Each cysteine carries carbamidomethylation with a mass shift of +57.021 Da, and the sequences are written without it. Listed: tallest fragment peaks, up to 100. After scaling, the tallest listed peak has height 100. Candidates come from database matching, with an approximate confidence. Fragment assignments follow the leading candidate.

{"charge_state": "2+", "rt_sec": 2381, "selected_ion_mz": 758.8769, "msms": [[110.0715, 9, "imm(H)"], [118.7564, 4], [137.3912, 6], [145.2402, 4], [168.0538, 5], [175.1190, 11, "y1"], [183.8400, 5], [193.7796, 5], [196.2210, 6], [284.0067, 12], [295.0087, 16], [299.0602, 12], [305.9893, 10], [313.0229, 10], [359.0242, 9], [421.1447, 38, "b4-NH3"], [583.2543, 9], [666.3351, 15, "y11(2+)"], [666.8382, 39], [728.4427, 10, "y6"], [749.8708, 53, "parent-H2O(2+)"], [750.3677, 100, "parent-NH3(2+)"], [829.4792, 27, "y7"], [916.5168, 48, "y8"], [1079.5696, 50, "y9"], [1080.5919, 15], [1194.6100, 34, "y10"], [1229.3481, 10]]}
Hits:
* QGHDYSTAQQLLR: 99%
Formula: C64H101N21O22; Precursor error: -2.5 ppm; From protein: Tumor protein p73 (TP73, O15350); Position in protein: 550-562; Organism: Homo sapiens; Precursor neutral mass: 1515.739 Da; Order taken from the database: Q1-G2, A8-L12

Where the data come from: The analysed material came from Homo sapiens. Protease: trypsin. Peptides were fragmented with HCD.